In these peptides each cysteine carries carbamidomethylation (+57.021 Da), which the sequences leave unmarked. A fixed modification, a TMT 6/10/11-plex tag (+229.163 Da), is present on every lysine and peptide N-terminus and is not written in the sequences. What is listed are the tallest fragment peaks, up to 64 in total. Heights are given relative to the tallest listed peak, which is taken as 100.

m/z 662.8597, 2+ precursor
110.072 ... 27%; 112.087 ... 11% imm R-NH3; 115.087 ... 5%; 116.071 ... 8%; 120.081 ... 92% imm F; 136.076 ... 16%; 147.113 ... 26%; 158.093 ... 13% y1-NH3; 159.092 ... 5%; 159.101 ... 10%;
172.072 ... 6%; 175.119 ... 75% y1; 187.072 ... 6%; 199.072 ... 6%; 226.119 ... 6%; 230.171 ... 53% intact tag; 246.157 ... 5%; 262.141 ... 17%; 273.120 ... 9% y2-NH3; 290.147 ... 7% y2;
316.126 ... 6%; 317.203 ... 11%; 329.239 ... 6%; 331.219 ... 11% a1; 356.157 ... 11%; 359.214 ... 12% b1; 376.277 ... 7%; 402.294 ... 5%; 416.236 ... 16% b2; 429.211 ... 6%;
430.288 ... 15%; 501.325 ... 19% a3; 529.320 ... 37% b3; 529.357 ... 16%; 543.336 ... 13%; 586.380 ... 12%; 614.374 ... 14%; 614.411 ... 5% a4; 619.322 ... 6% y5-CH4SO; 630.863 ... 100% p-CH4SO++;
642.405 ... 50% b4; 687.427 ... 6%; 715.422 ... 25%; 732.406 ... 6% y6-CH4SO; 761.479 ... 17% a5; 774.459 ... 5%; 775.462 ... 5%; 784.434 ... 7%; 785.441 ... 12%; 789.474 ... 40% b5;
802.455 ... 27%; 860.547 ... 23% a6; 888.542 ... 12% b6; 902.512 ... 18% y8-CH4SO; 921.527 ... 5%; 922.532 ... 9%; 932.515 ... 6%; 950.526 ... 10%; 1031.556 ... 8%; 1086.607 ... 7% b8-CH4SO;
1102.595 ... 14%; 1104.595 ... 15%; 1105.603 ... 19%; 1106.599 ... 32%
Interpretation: EGILFVM[Oxidation]DR (0.99)
Chemical formula: C56[13C]4H98N13[15N]O17S | Calculated mass: 1323.7060 Da | Intensity explained: 58% | Protein's organism: Drosophila melanogaster | Residues whose order the peaks leave open: none

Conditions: Species of origin: Drosophila melanogaster. Protein digestion was performed with trypsin. Peptide fragmentation: HCD.